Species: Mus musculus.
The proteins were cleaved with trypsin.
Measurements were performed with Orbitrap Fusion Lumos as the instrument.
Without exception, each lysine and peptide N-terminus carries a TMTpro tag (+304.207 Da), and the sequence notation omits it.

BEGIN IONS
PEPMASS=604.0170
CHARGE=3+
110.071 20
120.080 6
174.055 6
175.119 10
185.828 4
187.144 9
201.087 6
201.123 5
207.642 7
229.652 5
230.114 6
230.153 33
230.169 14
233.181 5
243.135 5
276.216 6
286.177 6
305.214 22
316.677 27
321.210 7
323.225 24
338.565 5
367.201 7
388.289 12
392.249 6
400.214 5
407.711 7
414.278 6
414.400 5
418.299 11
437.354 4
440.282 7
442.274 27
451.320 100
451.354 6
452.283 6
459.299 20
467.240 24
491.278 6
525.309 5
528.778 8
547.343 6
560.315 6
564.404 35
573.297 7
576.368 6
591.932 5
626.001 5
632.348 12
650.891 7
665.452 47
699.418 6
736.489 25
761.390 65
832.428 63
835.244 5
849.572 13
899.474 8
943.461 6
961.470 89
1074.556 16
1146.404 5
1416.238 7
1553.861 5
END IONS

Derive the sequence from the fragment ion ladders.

From precursor m/z 604.0170 and charge 3+, the neutral mass comes to 1809.029 Da.

From the C-terminus, the y series, with water plus one proton (19.018) as its origin:
y1 451.320: +432.302 = K(+304.21)
y2 564.404: +113.084 = L/I
y3 665.452: +101.048 = T
y4 736.489: +71.037 = A
y5 849.572: +113.083 = L/I
Taking the last y ion from MH+ leaves 960.46 = unidentified residues

b ladder as read from the N-terminus, with a proton (1.007) as the base:
b1 442.274: +441.267 = H with the terminal +304.21
b2 632.348: +190.074 = W(+3.99)
b3 761.390: +129.042 = E
b4 832.428: +71.038 = A
b5 961.470: +129.042 = E
b6 1074.556: +113.086 = L/I

Match: HW(kyn)EAELATLK, calculated mass 1809.028 Da. Caveat: nothing in these steps tells L from I.

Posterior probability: 0.90
Marked peaks:
451.32,y1
961.47,b5
761.39,b3
832.43,b4
665.45,y3
564.40,y2
442.27,b1
316.68,b2++
736.49,y4
305.21,whole tag
110.07,H immonium
1074.56,b6
849.57,y5
632.35,b2
528.78,b6-H2O++
573.30,b7++
407.71,b4-H2O++
414.28,a1
943.46,b5-H2O
286.18,internal-LAT
201.09,internal-EA
243.14,internal-EL